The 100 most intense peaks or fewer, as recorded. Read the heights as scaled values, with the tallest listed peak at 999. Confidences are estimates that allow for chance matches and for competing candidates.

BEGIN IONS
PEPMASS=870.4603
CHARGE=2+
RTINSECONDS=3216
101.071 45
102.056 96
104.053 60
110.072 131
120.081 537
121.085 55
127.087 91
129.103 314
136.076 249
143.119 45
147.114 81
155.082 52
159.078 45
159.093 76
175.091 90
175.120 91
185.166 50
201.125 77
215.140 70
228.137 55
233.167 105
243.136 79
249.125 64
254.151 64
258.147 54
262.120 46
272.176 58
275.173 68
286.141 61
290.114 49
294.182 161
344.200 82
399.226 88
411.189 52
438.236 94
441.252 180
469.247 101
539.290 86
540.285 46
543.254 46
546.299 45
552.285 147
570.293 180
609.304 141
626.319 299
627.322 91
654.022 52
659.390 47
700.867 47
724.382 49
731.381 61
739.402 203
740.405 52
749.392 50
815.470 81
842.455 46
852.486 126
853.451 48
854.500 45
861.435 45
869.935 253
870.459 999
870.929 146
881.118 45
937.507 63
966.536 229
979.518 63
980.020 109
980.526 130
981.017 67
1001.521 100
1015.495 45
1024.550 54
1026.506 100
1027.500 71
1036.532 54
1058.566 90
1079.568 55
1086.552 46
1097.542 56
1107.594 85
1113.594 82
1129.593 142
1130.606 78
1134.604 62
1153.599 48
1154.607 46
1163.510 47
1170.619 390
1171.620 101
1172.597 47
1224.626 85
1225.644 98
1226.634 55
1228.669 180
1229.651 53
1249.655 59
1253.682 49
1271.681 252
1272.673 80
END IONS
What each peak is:
  147.114 y1 +K
  275.173 y2 +Q
  438.236 y3 +Y
  539.290 y4 +T
  626.319 y5 +S
  739.402 y6 +L
  852.486 y7 +I
  966.536 y8 +N
  1113.594 y9 +F
  1170.619 y10 +G
  1271.681 y11 +T
  469.247 b4
  570.293 b5 +T
  1001.521 b9
  129.103 y1-H2O
  258.147 y2-NH3
  1153.599 y10-NH3
  1253.682 y11-H2O
  700.867 y12-H2O++
  552.285 b5-H2O
  609.304 b6-H2O
  294.182 a3
  441.252 a4
  870.459 p++
  159.078 internal TG
  201.125 internal LS
  228.137 internal NI
  249.125 internal FT
  262.120 internal FN
  101.071 imm(Q)
  120.081 imm(F)
  136.076 imm(Y)
  121.085 imm(F) M+1
  627.322 y5 M+1
  740.405 y6 M+1
  1154.607 y10-NH3 M+1
  1171.620 y10 M+1
  1272.673 y11 M+1
What it could be:
1) [Gln->pyro-Glu]-QPLFTGFNILSTYQK - almost certain
Modified residues: cyclisation to pyroglutamate on the N-terminus
Formula: C83H122N18O23
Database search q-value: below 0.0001
Protein match: Outer membrane efflux protein (DVU_3097, Q726L0)
Residues: 103-117
Organism: Nitratidesulfovibrio vulgaris
Measured neutral mass: 1738.906 Da
Order taken from the database: Q1-F4

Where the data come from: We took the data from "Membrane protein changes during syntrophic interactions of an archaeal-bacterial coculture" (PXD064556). Species in the dataset: Nitratidesulfovibrio vulgaris str. Hildenborough and Methanococcus maripaludis S2. The sample: material: whole cells; medium: CCMA medium, anaerobic, 37 °C; time: stationary phase. Proteins were cut into peptides with trypsin. Fragmentation by HCD; spectra measured on Orbitrap Exploris 480.